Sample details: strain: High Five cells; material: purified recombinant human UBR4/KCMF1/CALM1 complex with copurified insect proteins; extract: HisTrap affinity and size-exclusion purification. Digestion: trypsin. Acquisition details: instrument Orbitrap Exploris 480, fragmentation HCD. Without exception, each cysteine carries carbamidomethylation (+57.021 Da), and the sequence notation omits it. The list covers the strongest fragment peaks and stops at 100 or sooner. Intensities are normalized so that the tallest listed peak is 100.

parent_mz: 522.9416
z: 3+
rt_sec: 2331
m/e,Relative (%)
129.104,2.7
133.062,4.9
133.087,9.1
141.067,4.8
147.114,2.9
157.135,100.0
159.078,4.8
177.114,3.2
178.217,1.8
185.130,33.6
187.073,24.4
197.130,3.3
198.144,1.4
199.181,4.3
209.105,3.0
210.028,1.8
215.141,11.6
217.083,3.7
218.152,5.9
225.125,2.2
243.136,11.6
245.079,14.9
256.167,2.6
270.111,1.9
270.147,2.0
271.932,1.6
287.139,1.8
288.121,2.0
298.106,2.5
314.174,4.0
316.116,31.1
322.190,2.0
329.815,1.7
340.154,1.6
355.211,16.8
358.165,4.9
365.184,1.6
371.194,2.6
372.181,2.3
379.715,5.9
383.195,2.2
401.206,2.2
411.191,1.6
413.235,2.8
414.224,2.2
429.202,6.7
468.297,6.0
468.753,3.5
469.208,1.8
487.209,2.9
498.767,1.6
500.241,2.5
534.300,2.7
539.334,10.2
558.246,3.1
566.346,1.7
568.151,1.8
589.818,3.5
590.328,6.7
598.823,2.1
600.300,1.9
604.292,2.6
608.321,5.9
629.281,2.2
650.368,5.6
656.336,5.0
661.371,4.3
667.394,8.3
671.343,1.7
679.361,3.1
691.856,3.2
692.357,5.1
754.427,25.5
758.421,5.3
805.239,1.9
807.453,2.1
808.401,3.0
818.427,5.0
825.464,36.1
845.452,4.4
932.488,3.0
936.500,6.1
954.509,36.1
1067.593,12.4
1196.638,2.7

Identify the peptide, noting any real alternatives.
ALADELEASQALHAK (confidence 99%)

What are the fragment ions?
* 157.135 = a2
* 825.464 = y8
* 954.509 = y9
* 185.130 = b2
* 316.116 = internal-ADE
* 754.427 = y7
* 187.073 = internal-AD
* 355.211 = y3
* 245.079 = internal-DE
* 1067.593 = y10
* 243.136 = internal-EL
* 215.141 = internal-EL-CO
* 539.334 = y5
* 667.394 = y6
* 429.202 = internal-LADE
* 936.500 = y9-H2O
* 468.297 = y4
* 218.152 = y2
* 650.368 = y6-NH3
* 692.357 = y13^2+i
* 656.336 = y12^2
* 358.165 = internal-DEL
* 141.067 = internal-AS-H2O
* 159.078 = internal-AS
* 314.174 = internal-LEA
* 217.083 = internal-DE-CO
* 589.818 = y11-H2O^2
* 468.753 = y9-H2O^2
* 691.856 = y13^2
* 209.105 = internal-HA
* 147.114 = y1
* 487.209 = internal-DELE
* 413.235 = y8^2
* 534.300 = y10^2
* 129.104 = y1-H2O
* 1196.638 = y11
* 371.194 = b4
* 256.167 = b3
* 500.241 = b5
* 298.106 = internal-ADE-H2O
* 372.181 = internal-ELE
* 225.125 = internal-EL-H2O
* 401.206 = internal-LEAS
* 598.823 = y11^2
* 807.453 = y8-H2O
* 322.190 = internal-ALH
* 288.121 = internal-EAS
* 270.111 = internal-EAS-H2O
* 287.139 = internal-ASQ
* 340.154 = internal-DEL-H2O

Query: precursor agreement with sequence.
The calculated m/z is 522.9423, so the error is -1.3 ppm.

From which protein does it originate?
Ribosome-binding protein 1-like isoform X1 (LOC113504836, A0A7E5WSG9), residues 383 to 397.